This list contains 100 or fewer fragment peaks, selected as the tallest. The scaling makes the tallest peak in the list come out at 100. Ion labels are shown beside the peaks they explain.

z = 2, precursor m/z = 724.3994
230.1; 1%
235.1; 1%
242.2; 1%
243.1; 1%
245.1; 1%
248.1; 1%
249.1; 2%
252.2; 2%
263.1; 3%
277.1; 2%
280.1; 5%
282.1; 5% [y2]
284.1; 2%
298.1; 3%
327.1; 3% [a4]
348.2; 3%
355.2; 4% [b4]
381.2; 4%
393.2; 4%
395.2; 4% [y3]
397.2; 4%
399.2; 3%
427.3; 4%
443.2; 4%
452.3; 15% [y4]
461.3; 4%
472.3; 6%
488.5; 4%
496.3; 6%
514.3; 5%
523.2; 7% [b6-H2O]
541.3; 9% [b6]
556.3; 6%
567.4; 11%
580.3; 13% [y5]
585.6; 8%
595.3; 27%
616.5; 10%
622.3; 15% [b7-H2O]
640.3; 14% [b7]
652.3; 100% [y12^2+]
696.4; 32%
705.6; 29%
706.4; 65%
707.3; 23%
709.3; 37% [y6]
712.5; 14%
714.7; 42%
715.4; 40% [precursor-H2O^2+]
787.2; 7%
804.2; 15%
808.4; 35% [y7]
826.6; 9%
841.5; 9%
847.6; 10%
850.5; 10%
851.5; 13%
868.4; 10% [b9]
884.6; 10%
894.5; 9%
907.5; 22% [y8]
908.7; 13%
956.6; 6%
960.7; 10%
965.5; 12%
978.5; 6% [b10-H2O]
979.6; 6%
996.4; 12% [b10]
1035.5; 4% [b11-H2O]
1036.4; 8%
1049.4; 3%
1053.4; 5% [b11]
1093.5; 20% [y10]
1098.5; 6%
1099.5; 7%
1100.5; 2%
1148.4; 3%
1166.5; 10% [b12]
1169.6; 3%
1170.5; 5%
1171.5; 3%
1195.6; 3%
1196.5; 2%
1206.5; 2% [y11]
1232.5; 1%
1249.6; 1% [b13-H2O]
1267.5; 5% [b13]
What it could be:
1. GSPLGEVVEQGITR(+6) (99%)
PTMs: a heavy SILAC label on R14
Chemical formula: C55[13C]6H104N18O22
Bond coverage: 11 of 13
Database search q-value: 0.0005
Protein: Small ribosomal subunit protein mS29 (DAP3, P51398)
Position in protein: 219-232
Observed mass: 1446.784 Da
Order not shown by the fragments: G1-S2, G5-E6

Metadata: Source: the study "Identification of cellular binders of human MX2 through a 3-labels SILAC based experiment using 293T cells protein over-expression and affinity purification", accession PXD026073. The sample derives from Homo sapiens. Sample conditions: strain: 293T; material: cell lysate; extract: streptavidin affinity purification. The peptides come from proteins digested with trypsin. The spectra were recorded on LTQ Orbitrap Velos. Fragments were measured at unit resolution, so match them within 0.5 m/z.